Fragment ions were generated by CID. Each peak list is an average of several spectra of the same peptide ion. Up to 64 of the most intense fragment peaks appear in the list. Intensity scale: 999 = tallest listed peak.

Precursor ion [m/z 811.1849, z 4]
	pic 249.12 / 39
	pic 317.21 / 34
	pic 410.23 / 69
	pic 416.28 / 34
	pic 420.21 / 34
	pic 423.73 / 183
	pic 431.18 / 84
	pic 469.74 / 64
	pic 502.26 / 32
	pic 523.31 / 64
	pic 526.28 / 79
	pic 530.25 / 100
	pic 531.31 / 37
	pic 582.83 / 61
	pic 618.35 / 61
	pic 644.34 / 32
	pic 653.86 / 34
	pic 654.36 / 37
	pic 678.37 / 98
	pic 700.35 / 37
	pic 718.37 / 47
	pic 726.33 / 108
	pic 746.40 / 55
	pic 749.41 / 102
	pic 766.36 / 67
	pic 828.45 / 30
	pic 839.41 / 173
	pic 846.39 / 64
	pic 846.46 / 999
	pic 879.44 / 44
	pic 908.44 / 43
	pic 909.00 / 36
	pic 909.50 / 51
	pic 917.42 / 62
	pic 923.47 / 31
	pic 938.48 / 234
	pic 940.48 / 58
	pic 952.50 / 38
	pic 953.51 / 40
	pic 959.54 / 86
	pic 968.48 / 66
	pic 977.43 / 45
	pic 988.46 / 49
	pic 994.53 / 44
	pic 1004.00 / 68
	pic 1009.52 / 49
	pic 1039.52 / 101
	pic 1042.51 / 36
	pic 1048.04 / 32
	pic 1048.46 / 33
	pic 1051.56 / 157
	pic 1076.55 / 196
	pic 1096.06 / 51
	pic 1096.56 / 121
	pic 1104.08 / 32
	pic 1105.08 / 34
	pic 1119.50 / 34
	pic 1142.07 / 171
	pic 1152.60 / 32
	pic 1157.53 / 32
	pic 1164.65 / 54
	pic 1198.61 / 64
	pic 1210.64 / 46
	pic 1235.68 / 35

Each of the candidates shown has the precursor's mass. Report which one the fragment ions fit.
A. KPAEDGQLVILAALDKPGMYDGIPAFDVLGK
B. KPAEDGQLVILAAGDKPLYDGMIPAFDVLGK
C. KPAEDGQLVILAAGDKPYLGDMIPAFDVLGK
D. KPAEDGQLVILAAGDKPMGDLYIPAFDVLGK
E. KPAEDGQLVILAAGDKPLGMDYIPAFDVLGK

The answer is B. Matching b and y ions: 28 for A, 30 for B, 28 for C, 27 for D and 28 for E.

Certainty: very strong, 99%
Annotated peaks: 317.21 (y3), 416.28 (y4), 420.21 (b8²⁺), 423.73 (y8²⁺), 431.18 (int PAFD), 469.74 (b9²⁺), 526.28 (b10²⁺), 530.25 (int PAFDV), 531.31 (y5), 582.83 (b11²⁺), 618.35 (b12²⁺), 653.86 (b13²⁺), 654.36 (b13²⁺ 13C), 678.37 (y6), 726.33 (b7), 749.41 (y7), 828.45 (y8-H2O), 839.41 (b8), 846.46 (y8), 909.00 (b18²⁺), 909.50 (b18²⁺ 13C), 938.48 (b9), 959.54 (y9), 968.48 (y18²⁺), 1004.00 (y19²⁺), 1039.52 (y20²⁺), 1048.04 (b20²⁺), 1051.56 (b10), 1076.55 (b21²⁺), 1096.06 (y21²⁺), 1096.56 (y21²⁺ 13C), 1142.07 (b22²⁺), 1152.60 (y22²⁺), 1164.65 (b11), 1198.61 (b23²⁺), 1235.68 (b12)